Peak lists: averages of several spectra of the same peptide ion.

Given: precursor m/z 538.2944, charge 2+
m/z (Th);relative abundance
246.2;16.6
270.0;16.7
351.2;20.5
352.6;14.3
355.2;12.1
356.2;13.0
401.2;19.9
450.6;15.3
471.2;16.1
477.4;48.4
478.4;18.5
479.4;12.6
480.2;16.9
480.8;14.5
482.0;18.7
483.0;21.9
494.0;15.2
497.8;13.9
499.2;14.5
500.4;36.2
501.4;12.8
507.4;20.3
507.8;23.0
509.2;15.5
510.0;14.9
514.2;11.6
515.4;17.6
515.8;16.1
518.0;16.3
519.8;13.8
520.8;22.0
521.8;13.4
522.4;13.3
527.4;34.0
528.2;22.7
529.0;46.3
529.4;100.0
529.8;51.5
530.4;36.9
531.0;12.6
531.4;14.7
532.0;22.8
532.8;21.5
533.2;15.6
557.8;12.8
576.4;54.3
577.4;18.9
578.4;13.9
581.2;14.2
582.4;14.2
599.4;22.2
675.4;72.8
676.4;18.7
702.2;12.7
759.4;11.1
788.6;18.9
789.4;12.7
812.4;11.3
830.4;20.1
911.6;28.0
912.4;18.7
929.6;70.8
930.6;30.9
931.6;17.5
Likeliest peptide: GTEIVVC[+57.0215]AVK, probability 99%
Calculated mass: 1074.5743 Da
Backbone bonds with an ion: 7 of 9
Order not shown by the fragments: G1-E3
Peak assignments: 529.4 prec-H2O++; 675.4 y6+; 929.6 b9+; 576.4 y5+; 477.4 y4+; 500.4 b5+; 930.6 b9+ M+1; 911.6 b9-H2O+; 599.4 b6+; 830.4 b8+; 401.2 b4+; 577.4 y5+ M+1; 788.6 y7+; 912.4 b9-H2O+ M+1; 676.4 y6+ M+1; 478.4 y4+ M+1; 246.2 y2+; 501.4 b5+ M+1; 812.4 b8-H2O+; 759.4 b7+

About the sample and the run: Taxon: Danio rerio. The fragments were produced by CID. Expect fragment mass errors of up to 0.5 m/z.